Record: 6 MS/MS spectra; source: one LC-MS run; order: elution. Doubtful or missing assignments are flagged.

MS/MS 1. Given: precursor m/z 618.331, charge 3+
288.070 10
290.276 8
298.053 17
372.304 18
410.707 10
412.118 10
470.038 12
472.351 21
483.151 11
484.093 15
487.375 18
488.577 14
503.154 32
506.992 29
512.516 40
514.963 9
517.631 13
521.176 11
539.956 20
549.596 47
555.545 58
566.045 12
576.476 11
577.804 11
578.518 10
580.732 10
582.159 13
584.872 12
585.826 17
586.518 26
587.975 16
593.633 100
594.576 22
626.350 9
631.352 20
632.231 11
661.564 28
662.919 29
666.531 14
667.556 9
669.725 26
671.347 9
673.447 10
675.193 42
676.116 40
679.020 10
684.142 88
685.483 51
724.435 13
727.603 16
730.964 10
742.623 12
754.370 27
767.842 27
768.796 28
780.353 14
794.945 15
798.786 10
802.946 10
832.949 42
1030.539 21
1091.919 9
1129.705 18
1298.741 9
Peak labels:
626.35  y12²⁺
631.35  b12²⁺
671.35  b6-H2O
Call: HPPNRSAPHLPGLMCLL
Conf.: 60%
Alternatives: none close
Precursor neutral mass: 1851.971 Da

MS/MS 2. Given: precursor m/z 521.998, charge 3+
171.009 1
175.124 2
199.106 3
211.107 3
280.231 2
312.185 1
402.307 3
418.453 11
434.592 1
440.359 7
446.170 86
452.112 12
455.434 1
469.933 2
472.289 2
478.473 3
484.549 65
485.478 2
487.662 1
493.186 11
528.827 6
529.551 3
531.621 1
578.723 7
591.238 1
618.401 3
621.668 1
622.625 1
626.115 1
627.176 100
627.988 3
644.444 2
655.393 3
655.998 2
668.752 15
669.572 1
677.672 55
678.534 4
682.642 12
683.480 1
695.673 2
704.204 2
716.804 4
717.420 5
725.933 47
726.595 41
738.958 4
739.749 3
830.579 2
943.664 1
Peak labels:
472.29  y7²⁺
528.83  y8²⁺ +L
725.93  y12²⁺
312.19  b3 +IPT
717.42  y12-NH3²⁺
Call: IPTPVLIWNKVKR
Conf.: 90%
Alternatives: none close
Modified residues: none
Source protein: Insulin-like growth factor-binding protein 7 (IGFBP7, Q16270)
Organism: Homo sapiens
Precursor neutral mass: 1562.972 Da

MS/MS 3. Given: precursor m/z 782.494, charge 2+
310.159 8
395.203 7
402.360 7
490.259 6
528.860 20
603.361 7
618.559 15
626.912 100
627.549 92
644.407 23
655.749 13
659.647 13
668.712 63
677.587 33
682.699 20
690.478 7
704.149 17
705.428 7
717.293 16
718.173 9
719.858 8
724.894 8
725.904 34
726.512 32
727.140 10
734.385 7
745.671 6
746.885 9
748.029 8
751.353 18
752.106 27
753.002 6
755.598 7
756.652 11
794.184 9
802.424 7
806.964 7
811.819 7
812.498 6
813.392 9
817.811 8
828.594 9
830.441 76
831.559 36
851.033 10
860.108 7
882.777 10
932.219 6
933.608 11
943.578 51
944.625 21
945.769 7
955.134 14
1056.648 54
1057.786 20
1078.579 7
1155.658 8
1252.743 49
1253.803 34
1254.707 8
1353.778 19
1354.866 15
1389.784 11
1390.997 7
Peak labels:
644.41  y5
943.58  y7 +IW
1056.65  y8 +L
1252.74  y10 +PV
626.91  y10²⁺
1353.78  y11 +T
1389.78  b12
603.36  b6-H2O
Call: IPTPVLIWNKVKR
Conf.: 90%
Alternatives: none close
Modified residues: none
Source protein: Insulin-like growth factor-binding protein 7 (IGFBP7, Q16270)
Organism: Homo sapiens
Precursor neutral mass: 1562.973 Da

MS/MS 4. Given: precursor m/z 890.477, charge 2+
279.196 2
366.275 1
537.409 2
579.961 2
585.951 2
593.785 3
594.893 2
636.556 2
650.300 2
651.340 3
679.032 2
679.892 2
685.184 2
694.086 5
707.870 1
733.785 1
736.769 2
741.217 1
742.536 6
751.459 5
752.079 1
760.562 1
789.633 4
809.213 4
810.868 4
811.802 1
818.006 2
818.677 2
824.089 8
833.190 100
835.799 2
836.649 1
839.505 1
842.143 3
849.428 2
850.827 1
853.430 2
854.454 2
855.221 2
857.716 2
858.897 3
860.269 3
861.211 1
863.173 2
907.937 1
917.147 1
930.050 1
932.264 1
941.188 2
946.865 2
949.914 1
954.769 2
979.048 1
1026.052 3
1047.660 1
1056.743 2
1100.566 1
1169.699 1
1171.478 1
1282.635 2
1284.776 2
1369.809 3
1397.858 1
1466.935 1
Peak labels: nothing assigned
Call: unknown
Precursor neutral mass: 1778.939 Da

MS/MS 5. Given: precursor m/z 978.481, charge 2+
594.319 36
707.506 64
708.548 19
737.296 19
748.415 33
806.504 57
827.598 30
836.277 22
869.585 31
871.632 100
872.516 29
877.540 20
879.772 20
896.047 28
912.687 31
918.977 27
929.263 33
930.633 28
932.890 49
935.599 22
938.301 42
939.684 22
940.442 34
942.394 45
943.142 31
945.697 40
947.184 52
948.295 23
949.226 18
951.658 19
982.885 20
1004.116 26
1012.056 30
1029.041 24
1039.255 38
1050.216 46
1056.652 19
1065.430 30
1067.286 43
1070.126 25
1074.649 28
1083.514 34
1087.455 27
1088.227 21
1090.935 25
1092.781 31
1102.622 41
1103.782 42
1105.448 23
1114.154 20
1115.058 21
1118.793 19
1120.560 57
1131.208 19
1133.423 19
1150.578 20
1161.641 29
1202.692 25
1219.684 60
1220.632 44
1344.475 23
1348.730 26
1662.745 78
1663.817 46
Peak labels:
594.32  y5
806.50  y7 +VL
877.54  y8 +A
1120.56  y10 +EN
1219.68  y11 +V
1348.73  y12 +E
748.42  y13²⁺ +F
737.30  b6
1662.75  b15
1102.62  y10-H2O
1202.69  y11-NH3
1133.42  b10-NH3
Call: VDMDFEVENAVLGKDFK
Conf.: 80%
Alternatives: none close
Precursor neutral mass: 1954.947 Da

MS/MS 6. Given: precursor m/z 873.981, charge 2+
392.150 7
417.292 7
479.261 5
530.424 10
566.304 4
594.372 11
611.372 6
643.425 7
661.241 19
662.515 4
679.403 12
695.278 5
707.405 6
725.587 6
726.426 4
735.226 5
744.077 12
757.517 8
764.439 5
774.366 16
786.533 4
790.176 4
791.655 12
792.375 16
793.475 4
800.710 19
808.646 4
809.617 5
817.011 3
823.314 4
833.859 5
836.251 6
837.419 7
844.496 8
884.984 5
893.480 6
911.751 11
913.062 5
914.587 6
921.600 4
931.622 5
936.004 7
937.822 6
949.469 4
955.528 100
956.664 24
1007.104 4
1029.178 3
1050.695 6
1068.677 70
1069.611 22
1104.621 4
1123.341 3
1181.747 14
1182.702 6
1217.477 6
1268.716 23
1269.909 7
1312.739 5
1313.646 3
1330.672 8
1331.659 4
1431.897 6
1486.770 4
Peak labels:
955.53  y8
1268.72  y11 +SII
792.38  b7
1330.67  b12
1486.77  b13 +R
707.41  y12-H2O²⁺
774.37  b7-H2O
1313.65  b12-NH3
392.15  internal PMY
1331.66  b12 13C
Call: SPMYSIITPNILRLE
Conf.: 98%
Alternatives: none close
Modified residues: none
Source protein: Complement C3 (C3, P01024)
Organism: Homo sapiens
Precursor neutral mass: 1745.947 Da

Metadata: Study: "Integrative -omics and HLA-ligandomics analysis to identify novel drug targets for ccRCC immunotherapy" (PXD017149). The sample was prepared from Homo sapiens. The sample: material: tumor tissue; clinical group: clear cell renal cell carcinoma. Digestion enzyme: none used. MS2 spectra: CID, acquired on LTQ Orbitrap.